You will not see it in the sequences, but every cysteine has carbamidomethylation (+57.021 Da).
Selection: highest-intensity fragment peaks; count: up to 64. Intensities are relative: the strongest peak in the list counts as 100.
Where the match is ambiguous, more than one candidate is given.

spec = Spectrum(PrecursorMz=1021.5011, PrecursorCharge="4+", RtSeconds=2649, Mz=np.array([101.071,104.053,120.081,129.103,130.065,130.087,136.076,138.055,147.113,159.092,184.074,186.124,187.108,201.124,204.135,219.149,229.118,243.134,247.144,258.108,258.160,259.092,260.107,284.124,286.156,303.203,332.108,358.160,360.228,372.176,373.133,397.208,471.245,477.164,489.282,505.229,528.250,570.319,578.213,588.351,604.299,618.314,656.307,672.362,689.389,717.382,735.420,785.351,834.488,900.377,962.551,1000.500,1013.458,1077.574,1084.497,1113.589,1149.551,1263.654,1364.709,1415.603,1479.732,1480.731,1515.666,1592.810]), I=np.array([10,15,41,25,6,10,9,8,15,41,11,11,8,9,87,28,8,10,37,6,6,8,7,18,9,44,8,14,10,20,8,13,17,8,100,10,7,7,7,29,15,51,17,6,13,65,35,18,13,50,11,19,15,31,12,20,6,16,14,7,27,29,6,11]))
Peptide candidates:
* FVIEEVPGELM(+15.99)QEDLATDDVMLLDTWDQVFVWVGK [50%]
* FVIEEVPGELMQEDLATDDVM(+15.99)LLDTWDQVFVWVGK [50%]
Same sequence; the site is what is uncertain.
Taxon: Homo sapiens
Explained peaks (first sequence): 489.28 (y(4)), 204.14 (y(2)), 717.38 (b(6)), 618.31 (b(5)), 303.20 (y(3)), 120.08 (F immonium), 159.09 (W immonium), 247.14 (b(2)), 735.42 (y(6)), 1077.57 (y(9)), 1480.73 (y(12) 13C), 588.35 (y(5)), 219.15 (a(2)), 1479.73 (y(12)), 129.10 (y(1)-H2O), 1113.59 (b(10)), 372.18 (int(IEE)), 1000.50 (b(9)), 284.12 (int(PGE)), 471.25 (int(VIEE)), 1263.65 (y(10)), 147.11 (y(1)), 104.05 (M immonium), 358.16 (int(EEV)), 1364.71 (y(11)), 689.39 (a(6)), 834.49 (y(7)), 397.21 (int(PGEL)), 962.55 (y(8)), 186.12 (y(2)-H2O), 1592.81 (y(13)), 130.09 (y(1)-NH3), 101.07 (Q immonium), 243.13 (int(IE)), 360.23 (b(3)), 201.12 (int(EV-CO)), 286.16 (int(VW)), 259.09 (int(EE)), 187.11 (y(2)-NH3), 373.13 (int(QED)), 332.11 (int(TDD)), 229.12 (int(EV)), 258.16 (int(VW-CO)), 258.11 (int(QE))

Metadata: Sample species: Homo sapiens. Sample conditions: material: blood plasma; clinical group: obesity; extract: undepleted plasma digest. The proteins underwent trypsin digestion. Spectra were acquired by HCD fragmentation.